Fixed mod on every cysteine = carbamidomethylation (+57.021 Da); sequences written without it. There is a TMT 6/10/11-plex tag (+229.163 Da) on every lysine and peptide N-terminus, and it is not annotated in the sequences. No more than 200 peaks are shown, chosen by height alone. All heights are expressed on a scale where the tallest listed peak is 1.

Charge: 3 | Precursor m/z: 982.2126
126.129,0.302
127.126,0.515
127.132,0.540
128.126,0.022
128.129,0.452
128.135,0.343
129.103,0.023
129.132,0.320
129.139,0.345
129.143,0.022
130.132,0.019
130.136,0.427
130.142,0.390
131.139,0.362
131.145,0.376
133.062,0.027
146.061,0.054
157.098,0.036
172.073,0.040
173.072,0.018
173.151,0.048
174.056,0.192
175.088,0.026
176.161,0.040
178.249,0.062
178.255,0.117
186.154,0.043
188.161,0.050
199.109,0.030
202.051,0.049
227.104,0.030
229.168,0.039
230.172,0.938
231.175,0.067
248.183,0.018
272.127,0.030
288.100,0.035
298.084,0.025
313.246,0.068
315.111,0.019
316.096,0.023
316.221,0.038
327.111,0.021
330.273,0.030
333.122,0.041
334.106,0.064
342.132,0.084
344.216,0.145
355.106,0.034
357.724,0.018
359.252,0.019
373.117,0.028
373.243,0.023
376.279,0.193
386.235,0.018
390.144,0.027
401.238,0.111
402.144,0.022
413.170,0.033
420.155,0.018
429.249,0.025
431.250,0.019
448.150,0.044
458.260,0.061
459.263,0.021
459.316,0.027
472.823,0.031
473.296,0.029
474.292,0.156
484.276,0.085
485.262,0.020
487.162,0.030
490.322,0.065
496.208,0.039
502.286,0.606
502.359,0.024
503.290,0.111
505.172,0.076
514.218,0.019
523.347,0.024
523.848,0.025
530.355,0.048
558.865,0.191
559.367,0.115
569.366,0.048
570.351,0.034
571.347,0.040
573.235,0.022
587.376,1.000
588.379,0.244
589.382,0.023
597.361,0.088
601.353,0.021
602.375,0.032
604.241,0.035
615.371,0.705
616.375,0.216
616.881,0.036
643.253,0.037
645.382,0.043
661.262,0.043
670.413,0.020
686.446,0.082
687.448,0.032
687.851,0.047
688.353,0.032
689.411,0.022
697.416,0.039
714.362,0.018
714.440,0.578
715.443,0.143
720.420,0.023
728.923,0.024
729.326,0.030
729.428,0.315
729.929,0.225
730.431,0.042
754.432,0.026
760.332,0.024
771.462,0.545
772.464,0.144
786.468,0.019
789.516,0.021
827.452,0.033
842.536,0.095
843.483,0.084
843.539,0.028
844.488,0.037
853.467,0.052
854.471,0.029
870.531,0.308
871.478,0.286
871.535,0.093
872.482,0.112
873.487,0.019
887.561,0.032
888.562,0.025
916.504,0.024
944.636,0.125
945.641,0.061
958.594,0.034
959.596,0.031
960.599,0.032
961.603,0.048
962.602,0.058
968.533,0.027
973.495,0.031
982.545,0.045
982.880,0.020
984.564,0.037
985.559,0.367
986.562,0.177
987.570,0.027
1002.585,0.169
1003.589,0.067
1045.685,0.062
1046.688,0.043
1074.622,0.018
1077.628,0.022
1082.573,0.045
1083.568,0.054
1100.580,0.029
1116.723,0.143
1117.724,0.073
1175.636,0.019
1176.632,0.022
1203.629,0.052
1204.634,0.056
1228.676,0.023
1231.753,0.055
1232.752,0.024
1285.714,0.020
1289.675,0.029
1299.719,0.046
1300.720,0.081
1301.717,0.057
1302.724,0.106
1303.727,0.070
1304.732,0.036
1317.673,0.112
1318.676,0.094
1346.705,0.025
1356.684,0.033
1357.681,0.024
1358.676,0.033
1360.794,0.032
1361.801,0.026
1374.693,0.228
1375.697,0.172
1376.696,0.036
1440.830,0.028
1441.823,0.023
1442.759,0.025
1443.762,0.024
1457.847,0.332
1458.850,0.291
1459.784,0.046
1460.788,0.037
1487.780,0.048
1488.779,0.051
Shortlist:
- NGTIVGVDW[+31.9898]NGIPEDATKPNK [fairly high]
Modified residues: dioxidation on W9; Formula: C121[13C]12H213N30[15N]3O41; Calculated monoisotopic mass: 2943.5910 Da; Precursor error: +8.5 ppm; Explained intensity: 83%; Protein match: Major membrane immunogen, membrane-anchored lipoprotein (Dhaf_1503, B8FP30); Position in protein: 322-342; Organism: Desulfitobacterium hafniense; Neutral mass: 2943.616 Da; Stretches of unproven order: none
Fragment annotation:
ion	m/z
reporter	126.129
reporter	127.126
reporter	127.132
reporter	128.126
reporter	128.129
reporter	128.135
internal-VG-CO	129.103
reporter	129.132
reporter	129.139
reporter	129.143
reporter	130.132
reporter	130.136
reporter	130.142
reporter	131.139
reporter	131.145
internal-VG	157.098
internal-NG	172.073
internal-PE-CO	199.109
internal-PE	227.104
intact tag	230.172
intact tag iso1	231.175
internal-GVD	272.127
a1	316.221
internal-W[+31.9898]N	333.122
internal-DW[+31.9898]	334.106
internal-PED	342.132
b1	344.216
y1-NH3	359.252
a2	373.243
y1	376.279
internal-W[+31.9898]NG	390.144
b2	401.238
internal-PEDA	413.170
internal-DW[+31.9898]N	448.150
internal-TK	459.316
y4++	472.823
y2-NH3	473.296
a3	474.292
b3-H2O	484.276
b3-NH3	485.262
y2	490.322
b3	502.286
b3 iso1	503.290
internal-DW[+31.9898]NG	505.172
internal-PEDAT	514.218
y5++	523.347
y5++ iso1	523.848
internal-ATK	530.355
y6++	558.865
y6++ iso1	559.367
y3-H2O	569.366
y3-NH3	570.351
y3	587.376
y3 iso1	588.379
y3 iso2	589.382
b4-H2O	597.361
b4	615.371
b4 iso1	616.375
internal-DATK	645.382
internal-TKPN	670.413
a5	686.446
a5 iso1	687.448
b5-NH3	697.416
b5	714.440
b5 iso1	715.443
y9-H2O++	720.420
y9++	729.428
y9++ iso1	729.929
y9++ iso2	730.431
b6-NH3	754.432
b6	771.462
b6 iso1	772.464
a7	842.536
a7 iso1	843.539
b7	870.531
internal-PEDATK	871.478
b7 iso1	871.535
internal-PEDATK iso1	872.482
internal-PEDATK iso2	873.487
y4	944.636
y4 iso1	945.641
b8-NH3	968.533
b8	985.559
b8 iso1	986.562
b8 iso2	987.570
y5	1045.685
y5 iso1	1046.688
y6	1116.723
y6 iso1	1117.724
a9	1175.636
a9 iso1	1176.632
b9	1203.629
b9 iso1	1204.634
y7	1231.753
y7 iso1	1232.752
a10	1289.675
b10	1317.673
b10 iso1	1318.676
a11	1346.705
b11-H2O	1356.684
b11-H2O iso1	1357.681
b11-H2O iso2	1358.676
y8	1360.794
y8 iso1	1361.801
b11	1374.693
b11 iso1	1375.697
b11 iso2	1376.696
y9-NH3	1440.830
y9-NH3 iso1	1441.823
y9	1457.847
y9 iso1	1458.850
a12	1459.784
a12 iso1	1460.788
b12	1487.780
b12 iso1	1488.779

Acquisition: The sample was prepared from Desulfitobacterium hafniense DCB-2. Conditions of this sample: strain: DCB-2; material: cells; extract: OFF-Gel peptide fraction; fraction: 02. enzyme=trypsin. Instrument = Orbitrap Fusion Lumos; fragmentation = HCD.